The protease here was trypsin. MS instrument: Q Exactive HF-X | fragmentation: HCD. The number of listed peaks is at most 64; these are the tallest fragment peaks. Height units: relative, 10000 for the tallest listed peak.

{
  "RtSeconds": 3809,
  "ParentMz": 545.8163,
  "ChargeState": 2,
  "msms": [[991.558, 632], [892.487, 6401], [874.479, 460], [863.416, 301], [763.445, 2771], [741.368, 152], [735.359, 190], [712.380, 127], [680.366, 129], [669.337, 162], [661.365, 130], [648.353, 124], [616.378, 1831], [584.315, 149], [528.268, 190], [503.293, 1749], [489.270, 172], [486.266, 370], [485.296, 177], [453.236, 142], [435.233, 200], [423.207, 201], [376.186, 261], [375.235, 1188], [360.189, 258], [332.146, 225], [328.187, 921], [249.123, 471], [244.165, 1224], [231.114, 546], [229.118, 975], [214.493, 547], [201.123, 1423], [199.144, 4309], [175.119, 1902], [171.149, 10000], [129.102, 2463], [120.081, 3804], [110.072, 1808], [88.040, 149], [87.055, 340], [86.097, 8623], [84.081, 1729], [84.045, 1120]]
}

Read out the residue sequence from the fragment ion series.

The precursor, m/z 545.8163 with charge state 2+, has neutral mass 1089.618 Da.

y ions read from the C-terminal end; the starting point is water plus a proton (19.018):
y1 175.119: +156.101 = R
y3 375.235: +200.116 = a gap, perhaps L/I + S, or T + V
y4 503.293: +128.058 = Q
y5 616.378: +113.085 = L/I
y6 763.445: +147.067 = F
y7 892.487: +129.042 = E
y8 991.558: +99.071 = V
Beyond the last y ion, up to the whole peptide (MH+): 99.07 = V

b series, read from the N-terminus, starting from a proton (1.007):
b2 199.144: +198.137 = tentatively V + V
b3 328.187: +129.043 = E

Reading, N- to C-terminus: VVEFLQ{200.116}R (unresolved stretches are given as masses). Any L could be I.

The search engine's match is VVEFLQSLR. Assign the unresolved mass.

200.116: SL, 200.116 by calculation
Total: 1089.618 Da calculated, 1089.618 Da from the precursor.

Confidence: near certain, 99%
Interpreted peaks: 175.119 (y1), 375.235 (y3), 503.293 (y4), 616.378 (y5), 763.445 (y6), 892.487 (y7), 991.558 (y8), 199.144 (b2), 328.187 (b3), 486.266 (y4-NH3), 874.479 (y7-H2O), 171.149 (a2), 201.123 (int. SL), 229.118 (int. VE), 376.186 (int. VEF), 489.270 (int. VEFL), 84.045 (imm(E-H2O)), 86.097 (imm(L/I)), 120.081 (imm(F))